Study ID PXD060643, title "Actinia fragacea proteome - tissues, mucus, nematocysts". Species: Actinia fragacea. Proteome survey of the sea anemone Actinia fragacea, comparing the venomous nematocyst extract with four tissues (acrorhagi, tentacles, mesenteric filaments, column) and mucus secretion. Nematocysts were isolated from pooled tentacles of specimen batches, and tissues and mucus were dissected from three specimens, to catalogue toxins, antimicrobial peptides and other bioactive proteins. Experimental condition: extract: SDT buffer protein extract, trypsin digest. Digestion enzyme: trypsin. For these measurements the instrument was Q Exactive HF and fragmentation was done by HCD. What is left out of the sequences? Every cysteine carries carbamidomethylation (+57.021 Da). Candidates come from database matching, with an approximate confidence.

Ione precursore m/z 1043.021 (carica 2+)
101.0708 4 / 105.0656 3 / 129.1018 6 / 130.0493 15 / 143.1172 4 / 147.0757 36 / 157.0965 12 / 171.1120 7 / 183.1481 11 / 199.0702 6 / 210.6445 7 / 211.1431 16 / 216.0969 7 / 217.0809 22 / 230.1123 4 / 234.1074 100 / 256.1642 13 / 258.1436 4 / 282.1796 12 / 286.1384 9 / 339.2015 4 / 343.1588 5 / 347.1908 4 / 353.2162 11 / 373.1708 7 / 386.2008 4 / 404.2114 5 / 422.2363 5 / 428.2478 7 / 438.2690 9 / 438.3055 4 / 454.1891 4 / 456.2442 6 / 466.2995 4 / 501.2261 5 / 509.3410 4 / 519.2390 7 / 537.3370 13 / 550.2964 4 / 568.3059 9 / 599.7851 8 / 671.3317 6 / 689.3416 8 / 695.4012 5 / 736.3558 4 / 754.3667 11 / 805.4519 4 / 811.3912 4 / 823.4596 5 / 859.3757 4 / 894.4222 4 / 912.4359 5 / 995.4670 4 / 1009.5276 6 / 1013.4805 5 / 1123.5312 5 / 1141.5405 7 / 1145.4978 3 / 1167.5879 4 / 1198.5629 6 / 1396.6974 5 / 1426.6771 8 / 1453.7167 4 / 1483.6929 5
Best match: GVVPLAGTQGEGTTQGLDGLSQ, 0.99
Mods: none
Elemental formula: C87H145N25O34
Calculated monoisotopic mass: 2084.0386 Da
Matched intensity: 75%
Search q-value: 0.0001
Protein match: Fructose-bisphosphate aldolase (LOC116288771, A0A6P8H7K2)
Location: 109-130
Peptide ends: one end was not made by the enzyme
Order not fixed by the main ion series: G1-V2, G7-T8, G10-E11, G12-T13, T14-Q15
Peak assignments:
ion	m/z
immonium Q	101.0708
a2+	129.1018
y1-NH3+	130.0493
GL-CO internal	143.1172
y1+	147.0757
b2+	157.0965
GL internal	171.1120
PL-CO internal	183.1481
PL internal	211.1431
y2-H2O+	216.0969
y2-NH3+	217.0809
TQ internal	230.1123
y2+	234.1074
b3+	256.1642
GLS internal	258.1436
PLA internal	282.1796
GLD internal	286.1384
PLAG internal	339.2015
GLDG internal	343.1588
y3+	347.1908
b4+	353.2162
DGLS internal	373.1708
y4-H2O+	386.2008
y4+	404.2114
a5+	438.3055
b5+	466.2995
y5-H2O+	501.2261
a6+	509.3410
y5+	519.2390
b6+	537.3370
PLAGTQ internal	568.3059
y7-H2O+	671.3317
y7+	689.3416
b8+	695.4012
b9-H2O+	805.4519
b9+	823.4596
b11+	1009.5276
b13+	1167.5879
b15+	1396.6974
b16+	1453.7167